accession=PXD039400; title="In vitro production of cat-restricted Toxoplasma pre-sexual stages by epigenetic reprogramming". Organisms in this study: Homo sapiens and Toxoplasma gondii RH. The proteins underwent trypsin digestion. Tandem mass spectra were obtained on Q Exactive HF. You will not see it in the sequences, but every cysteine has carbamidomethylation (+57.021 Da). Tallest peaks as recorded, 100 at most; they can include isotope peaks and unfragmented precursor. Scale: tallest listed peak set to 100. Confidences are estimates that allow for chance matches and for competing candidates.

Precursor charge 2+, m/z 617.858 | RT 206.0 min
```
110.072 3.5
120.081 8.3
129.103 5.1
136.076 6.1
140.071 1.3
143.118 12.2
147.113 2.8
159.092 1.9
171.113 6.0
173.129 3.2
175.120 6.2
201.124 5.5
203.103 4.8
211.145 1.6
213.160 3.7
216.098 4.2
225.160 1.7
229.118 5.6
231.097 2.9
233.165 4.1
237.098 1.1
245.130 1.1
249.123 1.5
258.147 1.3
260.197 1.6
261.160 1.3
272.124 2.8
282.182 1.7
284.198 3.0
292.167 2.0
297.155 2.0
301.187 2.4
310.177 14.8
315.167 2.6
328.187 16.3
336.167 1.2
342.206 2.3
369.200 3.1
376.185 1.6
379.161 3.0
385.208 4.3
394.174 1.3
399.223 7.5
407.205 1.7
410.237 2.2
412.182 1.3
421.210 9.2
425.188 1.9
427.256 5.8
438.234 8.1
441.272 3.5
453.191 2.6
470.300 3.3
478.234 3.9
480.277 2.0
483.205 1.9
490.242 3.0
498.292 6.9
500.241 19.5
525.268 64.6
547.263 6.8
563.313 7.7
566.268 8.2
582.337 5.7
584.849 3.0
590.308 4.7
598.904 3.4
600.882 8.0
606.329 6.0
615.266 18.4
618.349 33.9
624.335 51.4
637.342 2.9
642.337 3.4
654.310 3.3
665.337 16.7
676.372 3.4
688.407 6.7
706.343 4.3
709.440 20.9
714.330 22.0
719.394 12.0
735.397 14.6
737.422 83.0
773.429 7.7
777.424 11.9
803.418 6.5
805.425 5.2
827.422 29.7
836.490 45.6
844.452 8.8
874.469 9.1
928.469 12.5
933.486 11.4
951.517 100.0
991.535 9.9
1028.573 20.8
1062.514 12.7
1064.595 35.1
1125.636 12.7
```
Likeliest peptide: GIIDVLVSQYK (0.99)
Formula: C57H95N13O17 | Theoretical neutral mass: 1233.6969 Da | Share of listed intensity explained: 53% | Species: Toxoplasma gondii | Neutral mass: 1233.701 Da
Peak assignments:
y1-H2O	129.103
imm Y	136.076
a2	143.118
y1	147.113
b2	171.113
ID-CO internal	201.124
VL internal	213.160
SQ internal	216.098
ID internal	229.118
b3	284.198
y2-H2O	292.167
VSQ-H2O internal	297.155
y2	310.177
VSQ internal	315.167
IDV internal	328.187
SQY internal	379.161
b4	399.223
y7-NH3 2+	410.237
y3-NH3	421.210
DVLV internal	427.256
y3	438.234
IIDV internal	441.272
a5	470.300
VSQY internal	478.234
b5	498.292
y4	525.268
y5-H2O	606.329
y5	624.335
y6	737.422
y7	836.490
y8	951.517
y9	1064.595